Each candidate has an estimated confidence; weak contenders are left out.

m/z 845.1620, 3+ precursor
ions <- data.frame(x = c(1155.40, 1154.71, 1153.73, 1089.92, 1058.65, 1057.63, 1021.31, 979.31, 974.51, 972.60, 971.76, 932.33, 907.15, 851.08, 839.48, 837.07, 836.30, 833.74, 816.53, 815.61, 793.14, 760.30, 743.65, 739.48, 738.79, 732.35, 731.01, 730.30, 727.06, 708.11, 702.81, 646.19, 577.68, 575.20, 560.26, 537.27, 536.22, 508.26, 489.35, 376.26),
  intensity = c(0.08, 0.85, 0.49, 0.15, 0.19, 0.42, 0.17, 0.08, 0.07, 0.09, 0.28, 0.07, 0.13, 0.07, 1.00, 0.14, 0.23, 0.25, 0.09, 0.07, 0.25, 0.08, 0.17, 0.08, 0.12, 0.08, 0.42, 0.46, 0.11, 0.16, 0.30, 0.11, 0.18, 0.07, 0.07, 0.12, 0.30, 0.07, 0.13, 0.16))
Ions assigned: 839.48 = parent-H2O³⁺, 730.30 = b11-H2O²⁺ or b11-NH3²⁺, 1057.63 = y8, 971.76 = y14²⁺, 793.14 = y11²⁺, 836.30 = b13-H2O²⁺ or b13-NH3²⁺, 1058.65 = y8+i, 1021.31 = y15²⁺, 743.65 = y10²⁺, 376.26 = y1, 708.11 = y9²⁺, 1089.92 = y16²⁺, 907.15 = y13²⁺, 489.35 = y2, 738.79 = b11²⁺, 727.06 = y16³⁺, 816.53 = b7-H2O, 732.35 = y5, 932.33 = b8-NH3, 575.20 = b5-NH3
Ranked matches: {"QQVHVELDVAK(tmt)PDLTAALK(tmt)": "99%"}
Modifications: a TMT 6/10/11-plex tag on K11 and a TMT 6/10/11-plex tag on K19
Elemental formula: C108[13C]8H195N27[15N]2O33
Theoretical neutral mass: 2532.4681 Da
Error: -1.6 ppm
Share of listed intensity explained: 53%
Bonds covered: 11 of 18
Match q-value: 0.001
From protein: Glial fibrillary acidic protein (GFAP, P14136)
Location: 218-236
Taxon: Homo sapiens
Observed mass: 2532.464 Da
Residues whose order the peaks leave open: Q1-V3, L7-D8, P12-L14, T15-A17

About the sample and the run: The material is from Homo sapiens. Protease for the digest: trypsin. MS/MS on Orbitrap Fusion, fragmentation by CID. Fragment masses are of low resolution, good to about 0.5 m/z.